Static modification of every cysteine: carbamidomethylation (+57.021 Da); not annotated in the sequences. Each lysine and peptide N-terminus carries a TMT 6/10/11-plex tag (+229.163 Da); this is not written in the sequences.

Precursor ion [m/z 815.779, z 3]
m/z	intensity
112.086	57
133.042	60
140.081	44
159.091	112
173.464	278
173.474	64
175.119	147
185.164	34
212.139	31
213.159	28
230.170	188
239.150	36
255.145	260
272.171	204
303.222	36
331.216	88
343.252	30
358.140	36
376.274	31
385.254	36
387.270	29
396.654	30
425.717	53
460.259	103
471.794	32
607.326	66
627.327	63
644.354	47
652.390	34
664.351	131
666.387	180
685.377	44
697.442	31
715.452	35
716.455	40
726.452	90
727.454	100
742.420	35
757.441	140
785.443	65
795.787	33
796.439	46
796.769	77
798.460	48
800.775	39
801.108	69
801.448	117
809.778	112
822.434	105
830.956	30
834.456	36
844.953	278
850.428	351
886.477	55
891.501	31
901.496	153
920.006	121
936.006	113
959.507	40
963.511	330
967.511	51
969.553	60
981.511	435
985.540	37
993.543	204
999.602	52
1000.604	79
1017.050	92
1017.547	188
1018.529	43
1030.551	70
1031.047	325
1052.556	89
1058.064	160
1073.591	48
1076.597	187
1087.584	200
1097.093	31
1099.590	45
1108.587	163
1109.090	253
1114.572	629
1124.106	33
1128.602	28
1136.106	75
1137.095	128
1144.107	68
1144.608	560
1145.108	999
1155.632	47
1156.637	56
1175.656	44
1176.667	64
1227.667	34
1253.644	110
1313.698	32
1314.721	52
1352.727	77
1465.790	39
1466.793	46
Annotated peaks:
175.119 y1 +R
272.171 y2 +P
385.254 y3 +I
644.354 y5 +CV
757.441 y6 +I
886.477 y7 +E
1114.572 y9 +PM
685.377 y11²⁺ +VR
798.460 y13²⁺ +LL
891.501 y14²⁺ +W
920.006 y15²⁺ +G
993.543 y16²⁺ +F
1058.064 y17²⁺ +E
331.216 b1 +T
460.259 b2 +E
607.326 b3 +F
664.351 b4 +G
850.428 b5 +W
963.511 b6 +L
1076.597 b7 +L
1175.656 b8 +V
666.387 b9²⁺ +R
844.953 b12²⁺ +PME
901.496 b13²⁺ +I
981.511 b14²⁺ +C
1031.047 b15²⁺ +V
1087.584 b16²⁺ +I
1136.106 b17²⁺ +P
255.145 y2-NH3
627.327 y5-NH3
1253.644 y10-NH3
1352.727 y11-NH3
1465.790 y12-NH3
303.222 a1
822.434 a5
809.778 parent-H2O³⁺
185.164 internal LV-CO
213.159 internal LV
358.140 internal PME
112.086 immonium R-NH3
133.042 immonium C(cam)
159.091 immonium W
230.170 intact tag
1176.667 b8 M+1
1466.793 y12-NH3 M+1
Peptide call: TEFGWLLVRPMEICVIPR, 99%
PTMs: only the fixed ones
Elemental formula: C110[13C]4H182N27[15N]O27S2
Explained intensity: 55%
Bonds covered: 16 of 17
From protein: homogentisate 1,2-dioxygenase (CTHT_0044520, G0S946)
Position in protein: 178-195
Taxon: Chaetomium thermophilum
Stretches of unproven order: P10-M11

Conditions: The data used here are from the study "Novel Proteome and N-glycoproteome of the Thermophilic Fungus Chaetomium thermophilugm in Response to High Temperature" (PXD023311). The sample comes from Thermochaetoides thermophila. Experimental condition: strain: CGMCC 3.17990; material: mycelium; medium: CCM medium; time: 3 days growth; temperature: 30, 50 and 55 °C mixed in one TMT set; fraction: 15. Digested with trypsin. Run on Q Exactive Plus, fragmented with HCD.